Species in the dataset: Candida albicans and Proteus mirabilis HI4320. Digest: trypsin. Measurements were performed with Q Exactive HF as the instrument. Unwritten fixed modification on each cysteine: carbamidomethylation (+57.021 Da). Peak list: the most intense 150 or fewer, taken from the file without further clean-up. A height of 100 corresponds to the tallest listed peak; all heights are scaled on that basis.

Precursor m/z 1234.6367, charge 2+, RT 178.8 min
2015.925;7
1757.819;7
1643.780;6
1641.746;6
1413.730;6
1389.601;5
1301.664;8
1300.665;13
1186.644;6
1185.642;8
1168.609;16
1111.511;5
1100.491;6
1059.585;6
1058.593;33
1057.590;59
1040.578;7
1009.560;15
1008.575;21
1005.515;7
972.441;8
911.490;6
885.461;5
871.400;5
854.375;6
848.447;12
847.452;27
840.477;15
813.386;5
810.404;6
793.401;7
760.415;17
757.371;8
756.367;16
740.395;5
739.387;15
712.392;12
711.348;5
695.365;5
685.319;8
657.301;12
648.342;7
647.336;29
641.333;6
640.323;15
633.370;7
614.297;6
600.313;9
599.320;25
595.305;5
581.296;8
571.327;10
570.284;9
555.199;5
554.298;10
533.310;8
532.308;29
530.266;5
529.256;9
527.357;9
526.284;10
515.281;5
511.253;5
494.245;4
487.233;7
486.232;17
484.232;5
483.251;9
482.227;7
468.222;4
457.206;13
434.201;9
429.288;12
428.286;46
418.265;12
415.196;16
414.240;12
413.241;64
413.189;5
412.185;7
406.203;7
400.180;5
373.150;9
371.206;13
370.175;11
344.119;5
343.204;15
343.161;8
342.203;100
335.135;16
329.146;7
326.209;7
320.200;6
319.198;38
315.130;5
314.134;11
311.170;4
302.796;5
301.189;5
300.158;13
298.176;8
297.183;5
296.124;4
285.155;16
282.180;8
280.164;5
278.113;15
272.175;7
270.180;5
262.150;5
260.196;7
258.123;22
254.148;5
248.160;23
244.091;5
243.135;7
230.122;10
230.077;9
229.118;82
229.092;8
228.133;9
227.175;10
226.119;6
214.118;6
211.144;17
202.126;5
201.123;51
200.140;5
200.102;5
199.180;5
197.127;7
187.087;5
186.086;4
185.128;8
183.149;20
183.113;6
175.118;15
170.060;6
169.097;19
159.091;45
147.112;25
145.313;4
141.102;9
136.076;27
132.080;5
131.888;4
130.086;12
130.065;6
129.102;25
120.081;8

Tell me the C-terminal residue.
Lysine (K).

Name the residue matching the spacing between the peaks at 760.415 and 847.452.
The spacing of 87.037 matches serine (S), whose residue mass is 87.032.

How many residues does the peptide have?
Number of residues: 22.

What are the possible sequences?
DLLAWLDNNLDQPLSLDNVATK - 99%

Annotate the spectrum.
| m/z | ion |
|---|---|
| 129.102 | y(1)-18 |
| 130.086 | y(1)-17 |
| 147.112 | y(1) |
| 159.091 | Imm-W |
| 183.149 | int(PL-28) |
| 185.128 | int(LA) |
| 199.180 | int(LL-28) |
| 200.140 | int(NL-28) |
| 201.123 | a(2) |
| 202.126 | a(2) M+1 |
| 211.144 | int(PL) |
| 214.118 | int(NV) |
| 226.119 | int(QP) |
| 227.175 | int(LL) |
| 228.133 | int(NL) |
| 229.092 | int(NN) |
| 229.118 | b(2) |
| 230.077 | int(DN) |
| 230.122 | b(2) M+1 |
| 244.091 | int(DQ) |
| 248.160 | y(2) |
| 258.123 | int(AW) |
| 280.164 | int(PLS-18) |
| 285.155 | int(NVA) |
| 298.176 | int(PLS) |
| 301.189 | y(3)-18 |
| 319.198 | y(3) |
| 320.200 | y(3) M+1 |
| 329.146 | int(DNV) |
| 342.203 | b(3) |
| 343.161 | int(LDN) |
| 343.204 | b(3) M+1 |
| 344.119 | int(DNN) |
| 371.206 | int(LAW) |
| 400.180 | int(DNVA) |
| 413.241 | b(4) |
| 415.196 | int(WLD) |
| 418.265 | y(4) |
| 457.206 | int(LDNN) |
| 486.232 | int(AWLD) |
| 487.233 | int(AWLD) M+1 |
| 515.281 | y(5)-17 |
| 526.284 | int(PLSLD) |
| 532.308 | y(5) |
| 533.310 | y(5) M+1 |
| 571.327 | a(5) |
| 599.320 | b(5) |
| 647.336 | y(6) |
| 648.342 | y(6) M+1 |
| 712.392 | b(6) |
| 760.415 | y(7) |
| 847.452 | y(8) |
| 1040.578 | y(10)-17 |
| 1057.590 | y(10) |
| 1058.593 | y(10) M+1 |
| 1168.609 | b(10) |
| 1185.642 | y(11) |
| 1186.644 | y(11) M+1 |
| 1300.665 | y(12) |
| 1301.664 | y(12) M+1 |

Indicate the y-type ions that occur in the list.
y1, y2, y3, y4, y5, y6, y7, y8, y10, y11 and y12.

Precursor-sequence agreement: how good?
The error is -0.3 ppm, given a calculated m/z of 1234.6370.